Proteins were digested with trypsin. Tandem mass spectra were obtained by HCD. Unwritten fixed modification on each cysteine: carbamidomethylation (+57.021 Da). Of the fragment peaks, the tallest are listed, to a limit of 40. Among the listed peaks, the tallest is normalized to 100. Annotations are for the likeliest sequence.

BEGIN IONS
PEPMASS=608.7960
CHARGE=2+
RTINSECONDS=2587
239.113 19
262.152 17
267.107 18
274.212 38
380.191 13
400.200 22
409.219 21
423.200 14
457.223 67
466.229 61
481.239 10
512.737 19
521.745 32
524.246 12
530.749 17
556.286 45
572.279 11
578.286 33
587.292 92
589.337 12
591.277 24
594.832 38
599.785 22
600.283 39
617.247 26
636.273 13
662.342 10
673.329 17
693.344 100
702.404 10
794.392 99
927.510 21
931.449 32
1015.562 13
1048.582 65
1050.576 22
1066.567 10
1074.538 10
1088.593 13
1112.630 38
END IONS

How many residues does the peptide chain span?
The peptide has 9 residues.

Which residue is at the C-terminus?
Arginine, i.e. R.

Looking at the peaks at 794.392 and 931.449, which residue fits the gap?
Subtraction gives 137.057, which matches the residue mass of histidine (H) (137.059).

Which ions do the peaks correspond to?
239.11 is int. HT; 262.15 is y2; 267.11 is int. EH; 409.22 is y3; 423.20 is b3; 457.22 is y7-H2O^2; 466.23 is y7^2; 512.74 is b8-H2O^2; 521.75 is b8^2; 524.25 is b4; 530.75 is y8^2; 556.29 is y4; 599.79 is precursor-H2O^2; 600.28 is precursor-NH3^2; 693.34 is y5; 794.39 is y6; 931.45 is y7

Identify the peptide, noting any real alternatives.
[+43.0058]-LEHTHFFSR 0.99